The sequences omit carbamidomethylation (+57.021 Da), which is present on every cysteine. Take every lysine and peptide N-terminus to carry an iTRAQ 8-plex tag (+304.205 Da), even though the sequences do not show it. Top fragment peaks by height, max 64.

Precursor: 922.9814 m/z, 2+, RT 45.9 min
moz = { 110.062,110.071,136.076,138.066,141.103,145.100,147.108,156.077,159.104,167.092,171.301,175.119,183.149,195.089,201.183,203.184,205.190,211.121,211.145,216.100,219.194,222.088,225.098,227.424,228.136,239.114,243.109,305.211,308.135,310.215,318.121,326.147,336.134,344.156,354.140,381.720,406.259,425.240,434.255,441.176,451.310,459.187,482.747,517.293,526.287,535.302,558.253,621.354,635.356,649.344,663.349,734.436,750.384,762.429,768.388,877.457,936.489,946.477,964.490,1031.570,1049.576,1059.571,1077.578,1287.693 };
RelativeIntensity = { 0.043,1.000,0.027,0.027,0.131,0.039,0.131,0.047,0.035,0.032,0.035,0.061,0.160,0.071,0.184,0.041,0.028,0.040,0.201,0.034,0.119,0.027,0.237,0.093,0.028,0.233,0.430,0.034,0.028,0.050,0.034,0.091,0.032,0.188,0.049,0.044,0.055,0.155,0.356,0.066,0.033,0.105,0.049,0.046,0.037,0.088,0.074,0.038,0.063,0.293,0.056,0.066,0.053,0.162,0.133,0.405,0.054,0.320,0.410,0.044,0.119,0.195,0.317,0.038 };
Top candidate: ETNLDSLPLVDTHS (very strong, 99%)
Mods: only the fixed ones
Elemental formula: C72[13C]7H129N20[15N]O29
Calculated mass: 1843.9470 Da
Precursor mass error: +0.7 ppm
Matched intensity: 81%
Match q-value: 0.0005
Species: Capra hircus
Precursor neutral mass: 1843.948 Da
Termini: one end was not made by the enzyme
Order not shown by the fragments: P8-L9, H13-S14
What each peak is: H immonium = 110.071; y2 = 243.109; b6 = 964.490; b5 = 877.457; b1 = 434.255; b6-H2O = 946.477; b7 = 1077.578; b3 = 649.344; y2-H2O = 225.098; int TH = 239.114; int LP = 211.145; b7-H2O = 1059.571; y3 = 344.156; b4 = 762.429; int LP-CO = 183.149; int PLVD = 425.240; y7 = 768.388; a7 = 1049.576; y4 = 459.187; y3-H2O = 326.147; b2 = 535.302; y5 = 558.253; y4-H2O = 441.176; a4 = 734.436; int PLVDTH = 663.349; a1 = 406.259; a6 = 936.489; y7-H2O = 750.384; int PLV = 310.215; int DTH = 354.140; b2-H2O = 517.293; int TH-CO = 211.121; a3 = 621.354; int PLVDT = 526.287; int TN = 216.100; intact tag = 305.211; int NL = 228.136

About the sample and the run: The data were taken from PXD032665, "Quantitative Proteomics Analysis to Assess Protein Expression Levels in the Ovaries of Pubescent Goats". The sample was taken from Capra hircus. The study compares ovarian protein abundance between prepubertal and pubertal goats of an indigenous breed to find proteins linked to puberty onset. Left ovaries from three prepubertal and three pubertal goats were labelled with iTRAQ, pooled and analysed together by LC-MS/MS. Experimental condition: strain: Anhui white goat; material: ovary; itraq mix: prepubertal and pubertal ovaries. Proteolysis: trypsin. The instrument used was Q Exactive HF.